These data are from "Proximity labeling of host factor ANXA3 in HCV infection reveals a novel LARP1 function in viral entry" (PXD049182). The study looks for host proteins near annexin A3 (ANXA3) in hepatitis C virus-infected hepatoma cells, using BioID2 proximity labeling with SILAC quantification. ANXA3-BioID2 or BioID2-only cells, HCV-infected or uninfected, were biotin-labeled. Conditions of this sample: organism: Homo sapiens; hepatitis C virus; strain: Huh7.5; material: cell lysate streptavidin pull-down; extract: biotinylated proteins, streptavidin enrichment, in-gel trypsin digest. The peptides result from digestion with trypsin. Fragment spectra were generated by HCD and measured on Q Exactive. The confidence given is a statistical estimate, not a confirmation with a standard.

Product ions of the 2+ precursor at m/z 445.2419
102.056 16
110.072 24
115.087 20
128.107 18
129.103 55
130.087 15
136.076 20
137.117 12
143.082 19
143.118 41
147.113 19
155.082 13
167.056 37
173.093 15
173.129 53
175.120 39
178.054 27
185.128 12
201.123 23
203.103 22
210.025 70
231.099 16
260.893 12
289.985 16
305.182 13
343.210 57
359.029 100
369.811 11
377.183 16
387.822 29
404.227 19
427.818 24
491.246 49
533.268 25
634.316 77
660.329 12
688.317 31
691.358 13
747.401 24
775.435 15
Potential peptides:
1) AAITETQR, secure
Modified residues: none | Chemical formula: C36H64N12O14 | Mass error: +3.1 ppm | Backbone bonds with an ion: 5 of 7 | From protein: EH domain-binding protein 1 (EHBP1, Q8NDI1) | Location: 1048-1055 | Observed mass: 888.469 Da | Stretches of unproven order: T6-Q7
Peak identities:
634.316 → y5
175.120 → y1
533.268 → y4
747.401 → y6
115.087 → a2
143.082 → b2
404.227 → y3
102.056 → imm. E